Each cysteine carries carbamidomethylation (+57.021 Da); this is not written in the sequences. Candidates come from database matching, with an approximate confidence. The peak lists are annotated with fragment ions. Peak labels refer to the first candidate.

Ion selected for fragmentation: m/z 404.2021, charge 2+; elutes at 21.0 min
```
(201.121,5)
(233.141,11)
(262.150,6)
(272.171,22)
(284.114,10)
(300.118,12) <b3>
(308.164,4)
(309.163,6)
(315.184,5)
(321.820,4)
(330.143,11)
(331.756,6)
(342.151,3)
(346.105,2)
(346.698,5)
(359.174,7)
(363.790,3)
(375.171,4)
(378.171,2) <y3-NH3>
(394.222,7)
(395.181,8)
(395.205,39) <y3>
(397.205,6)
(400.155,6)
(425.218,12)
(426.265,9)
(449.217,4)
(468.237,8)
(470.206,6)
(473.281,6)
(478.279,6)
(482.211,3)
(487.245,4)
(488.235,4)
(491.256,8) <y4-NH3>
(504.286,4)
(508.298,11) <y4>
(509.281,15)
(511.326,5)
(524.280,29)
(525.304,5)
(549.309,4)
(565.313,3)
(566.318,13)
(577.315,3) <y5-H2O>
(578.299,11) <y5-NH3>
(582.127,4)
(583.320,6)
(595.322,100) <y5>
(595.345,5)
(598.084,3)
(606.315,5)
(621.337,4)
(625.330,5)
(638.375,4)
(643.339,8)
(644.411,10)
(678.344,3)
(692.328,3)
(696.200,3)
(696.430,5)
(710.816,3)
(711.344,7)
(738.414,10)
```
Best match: DPSLYGR (0.80)
Measured neutral mass: 806.390 Da

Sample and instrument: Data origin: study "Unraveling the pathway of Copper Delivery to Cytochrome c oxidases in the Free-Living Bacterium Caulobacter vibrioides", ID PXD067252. Species of origin: Caulobacter vibrioides NA1000. The sample: strain: NA1000; material: whole cells. Cleavage enzyme: trypsin. MS instrument: timsTOF Pro.